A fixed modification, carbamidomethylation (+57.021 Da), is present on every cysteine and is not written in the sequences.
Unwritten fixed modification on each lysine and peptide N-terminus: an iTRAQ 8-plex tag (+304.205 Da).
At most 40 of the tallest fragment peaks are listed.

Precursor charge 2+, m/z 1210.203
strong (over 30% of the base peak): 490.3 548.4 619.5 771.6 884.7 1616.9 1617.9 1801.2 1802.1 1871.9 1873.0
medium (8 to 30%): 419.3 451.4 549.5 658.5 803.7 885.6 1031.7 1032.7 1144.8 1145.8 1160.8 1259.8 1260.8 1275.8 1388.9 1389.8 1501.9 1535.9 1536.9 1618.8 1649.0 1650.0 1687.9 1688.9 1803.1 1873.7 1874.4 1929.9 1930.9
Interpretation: NAPAIIFIDELDAIAPK
Reliability: very strong
PTMs: only the fixed ones | Matched intensity: 88% | Cleavages seen: 13 of 16 | Precursor neutral mass: 2418.391 Da | Order not shown by the fragments: P3-A4, F7-I8, E10-L11
Peak assignments:
451.4: y1
548.4: y2
619.5: y3
803.7: y5
1160.8: y8
1275.8: y9
1535.9: y11
1649.0: y12
419.3: b1
490.3: b2
658.5: b4
771.6: b5
884.7: b6
1144.8: b8
1259.8: b9
1501.9: b11
1616.9: b12
1687.9: b13
1801.2: b14
1871.9: b15
1031.7: b7 or y7
1388.9: y10 or b10
549.5: y2+i
885.6: b6+i
1145.8: b8+i
1260.8: b9+i
1536.9: y11+i
1617.9: b12+i
1650.0: y12+i
1688.9: b13+i
1802.1: b14+i
1873.0: b15+i

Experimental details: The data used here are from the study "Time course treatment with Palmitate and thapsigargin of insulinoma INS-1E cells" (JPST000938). The biological source of the sample is Rattus rattus. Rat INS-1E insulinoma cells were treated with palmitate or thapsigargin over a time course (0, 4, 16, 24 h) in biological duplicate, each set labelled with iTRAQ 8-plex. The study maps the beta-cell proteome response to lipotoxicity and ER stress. Recorded for this sample: material: INS-1E insulinoma cells; strain: INS-1E. Digestion protease: trypsin. Instrument and fragmentation method: LTQ Orbitrap Velos, CID. Fragment tolerance: 0.5 m/z.